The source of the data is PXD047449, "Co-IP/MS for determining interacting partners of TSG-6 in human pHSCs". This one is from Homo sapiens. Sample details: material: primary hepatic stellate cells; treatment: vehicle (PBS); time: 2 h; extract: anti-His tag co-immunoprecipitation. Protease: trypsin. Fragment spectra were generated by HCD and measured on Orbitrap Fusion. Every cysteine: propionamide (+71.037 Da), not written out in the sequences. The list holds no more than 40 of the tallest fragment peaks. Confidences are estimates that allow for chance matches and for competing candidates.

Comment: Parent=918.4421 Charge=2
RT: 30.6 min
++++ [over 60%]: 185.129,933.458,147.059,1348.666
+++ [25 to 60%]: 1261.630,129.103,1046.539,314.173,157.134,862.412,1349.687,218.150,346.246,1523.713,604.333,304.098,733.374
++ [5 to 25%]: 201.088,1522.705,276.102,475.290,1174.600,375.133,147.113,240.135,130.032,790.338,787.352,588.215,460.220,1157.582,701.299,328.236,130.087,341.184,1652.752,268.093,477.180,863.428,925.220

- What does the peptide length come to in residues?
  Residue count: 16.

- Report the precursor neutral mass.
  Take the m/z, subtract 1.00728, multiply what remains by 2, and you get 1834.870 Da.

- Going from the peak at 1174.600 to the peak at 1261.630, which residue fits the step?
  Observed difference: 87.030. Matching residue: serine (S). Residue mass: 87.032.

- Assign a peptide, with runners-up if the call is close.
  IAECSSQLAEEEEKAK
Assignment confidence: very high, 99%

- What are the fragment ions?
  147.113 is y1 | 218.150 is y2 | 346.246 is y3 | 475.290 is y4 | 604.333 is y5 | 733.374 is y6 | 862.412 is y7 | 933.458 is y8 | 1046.539 is y9 | 1174.600 is y10 | 1261.630 is y11 | 1348.666 is y12 | 1522.705 is y13 | 185.129 is b2 | 314.173 is b3 | 790.338 is b7 | 129.103 is y1-H2O | 130.087 is y1-NH3 | 328.236 is y3-H2O | 1157.582 is y10-NH3 | 157.134 is a2 | 201.088 is internal AE | 276.102 is internal EC-CO | 304.098 is internal EC | 375.133 is internal AEC | 477.180 is internal CSSQ | 1523.713 is y13 M+1

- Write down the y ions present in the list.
  y1, y2, y3, y4, y5, y6, y7, y8, y9, y10, y11, y12 and y13.

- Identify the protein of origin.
  Myosin-10 (MYH10, P35580), residues 1008 to 1023.

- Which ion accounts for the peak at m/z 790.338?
  m/z 790.338 corresponds to b7, i.e. the first 7 residues (IAECSSQ), charge 1+.